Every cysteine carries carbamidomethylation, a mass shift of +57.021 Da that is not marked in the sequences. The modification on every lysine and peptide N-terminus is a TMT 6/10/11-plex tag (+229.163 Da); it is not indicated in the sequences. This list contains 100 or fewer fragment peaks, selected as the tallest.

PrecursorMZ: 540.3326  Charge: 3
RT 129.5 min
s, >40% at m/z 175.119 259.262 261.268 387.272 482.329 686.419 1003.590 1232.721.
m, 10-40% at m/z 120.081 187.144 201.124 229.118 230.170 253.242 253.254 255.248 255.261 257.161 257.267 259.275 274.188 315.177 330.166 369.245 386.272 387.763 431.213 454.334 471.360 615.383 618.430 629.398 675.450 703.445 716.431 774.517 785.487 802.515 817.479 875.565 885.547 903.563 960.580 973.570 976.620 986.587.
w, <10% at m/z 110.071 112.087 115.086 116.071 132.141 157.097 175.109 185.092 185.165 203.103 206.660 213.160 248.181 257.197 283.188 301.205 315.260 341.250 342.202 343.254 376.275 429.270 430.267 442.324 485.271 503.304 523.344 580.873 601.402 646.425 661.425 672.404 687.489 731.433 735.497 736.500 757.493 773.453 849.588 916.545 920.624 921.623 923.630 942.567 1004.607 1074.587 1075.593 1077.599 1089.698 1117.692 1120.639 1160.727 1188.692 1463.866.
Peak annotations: 175.119 = y1+, 274.188 = y2+, 387.272 = y3+, 615.383 = y5+, 716.431 = y6+, 817.479 = y7+, 916.545 = y8+, 973.570 = y9+, 1120.639 = y10+, 386.272 = b1+, 646.425 = b3+, 703.445 = b4+, 802.515 = b5+, 903.563 = b6+, 1004.607 = b7+, 1117.692 = b8+, 1232.721 = b9+, 257.161 = y2-NH3+, 485.271 = y4-NH3+, 482.329 = b2-NH3+, 629.398 = b3-NH3+, 686.419 = b4-NH3+, 785.487 = b5-NH3+, 885.547 = b6-H2O+, 471.360 = a2+, 618.430 = a3+, 675.450 = a4+, 774.517 = a5+, 875.565 = a6+, 976.620 = a7+, 1089.698 = a8+, 157.097 = internal-GV, 175.109 = internal-TT-CO, 185.092 = internal-TT-H2O, 185.165 = internal-IV-CO, 201.124 = internal-VT, 203.103 = internal-TT, 213.160 = internal-IV, 229.118 = internal-LD, 330.166 = internal-TLD, 342.202 = internal-LDI, 431.213 = internal-TTLD, 112.087 = R-NH3 immonium, 120.081 = F immonium, 230.170 = whole tag
Interpretation: RLFGVTTLDIVR
Estimated confidence: 0.99
Could also be: -
Modified residues: only the fixed ones
Formula: C71[13C]4H128N19[15N]O19
Cleavages seen: 11 of 11
Taxon: Mytilus galloprovincialis
Order not shown by the fragments: none

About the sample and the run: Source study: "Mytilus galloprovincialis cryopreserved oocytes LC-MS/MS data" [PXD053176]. The sample material stems from Mytilus galloprovincialis. The protein sample was treated with trypsin for digestion. Data were collected on LTQ Orbitrap Elite.